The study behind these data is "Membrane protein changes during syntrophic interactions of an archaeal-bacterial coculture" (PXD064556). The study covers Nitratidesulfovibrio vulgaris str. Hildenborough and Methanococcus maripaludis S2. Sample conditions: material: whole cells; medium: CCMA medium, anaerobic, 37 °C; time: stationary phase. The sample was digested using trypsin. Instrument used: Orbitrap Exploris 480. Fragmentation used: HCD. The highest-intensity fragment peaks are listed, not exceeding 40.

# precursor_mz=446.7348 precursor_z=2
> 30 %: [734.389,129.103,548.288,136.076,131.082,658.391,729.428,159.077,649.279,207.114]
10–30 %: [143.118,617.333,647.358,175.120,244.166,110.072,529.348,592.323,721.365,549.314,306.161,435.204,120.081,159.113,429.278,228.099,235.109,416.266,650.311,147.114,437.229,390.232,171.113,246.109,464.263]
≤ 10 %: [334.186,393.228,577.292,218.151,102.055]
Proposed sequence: SASVLEMR (confidence 0.99)
Molecular formula: C36H65N11O13S; Calculated monoisotopic mass: 891.4484 Da; Mass error: +7.4 ppm; Intensity explained: 36%; Cleavages seen: 6 of 7; Source protein: Organic solvent tolerance protein, putative (DVU_0954, Q72DH5); Residues: 20-27; Residues whose order the peaks leave open: S1-A2
Assigned peaks:
* 175.120 = y1
* 306.161 = y2
* 435.204 = y3
* 548.288 = y4
* 647.358 = y5
* 734.389 = y6
* 159.077 = b2
* 246.109 = b3
* 228.099 = b3-H2O
* 131.082 = a2
* 102.055 = imm(E)